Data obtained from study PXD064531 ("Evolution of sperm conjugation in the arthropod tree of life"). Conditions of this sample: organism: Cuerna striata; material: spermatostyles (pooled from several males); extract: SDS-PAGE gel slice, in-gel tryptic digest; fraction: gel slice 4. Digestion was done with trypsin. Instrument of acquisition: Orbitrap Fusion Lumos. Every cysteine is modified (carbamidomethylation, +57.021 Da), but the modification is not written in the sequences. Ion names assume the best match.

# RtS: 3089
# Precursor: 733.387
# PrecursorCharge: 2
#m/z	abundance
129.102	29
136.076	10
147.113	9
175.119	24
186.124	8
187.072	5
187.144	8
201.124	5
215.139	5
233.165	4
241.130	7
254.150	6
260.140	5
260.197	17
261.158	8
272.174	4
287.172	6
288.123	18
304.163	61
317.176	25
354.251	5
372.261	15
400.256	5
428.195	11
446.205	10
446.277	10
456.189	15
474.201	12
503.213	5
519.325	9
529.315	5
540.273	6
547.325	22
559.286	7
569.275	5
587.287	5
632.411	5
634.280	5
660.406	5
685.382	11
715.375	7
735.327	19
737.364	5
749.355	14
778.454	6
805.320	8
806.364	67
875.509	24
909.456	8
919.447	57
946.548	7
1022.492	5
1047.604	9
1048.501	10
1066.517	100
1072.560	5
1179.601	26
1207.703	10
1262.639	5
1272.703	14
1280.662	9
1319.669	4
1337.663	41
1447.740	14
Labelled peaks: y1 = 175.119 | y2 = 304.163 | y5 = 634.280 | y6 = 735.327 | y7 = 806.364 | y8 = 919.447 | y9 = 1066.517 | y10 = 1179.601 | y12 = 1337.663 | b2 = 186.124 | b3 = 287.172 | b4 = 400.256 | b5 = 547.325 | b6 = 660.406 | y4-NH3 = 503.213 | y9-H2O = 1048.501 | y11-H2O = 1262.639 | y12-H2O = 1319.669 | b5-H2O = 529.315 | a4 = 372.261 | a6 = 632.411 | internal TI-CO = 187.144 | internal TI = 215.139 | internal IF-CO = 233.165 | internal IF = 261.158
Likeliest peptide: KGTIFIATNTDER, 0.99
Mods: none
Bonds covered: 10 of 12
From protein: 4-nitrophenylphosphatase (g.22501, A0A1B6F837)
Location: 176-188
Residues whose order the peaks leave open: N9-D11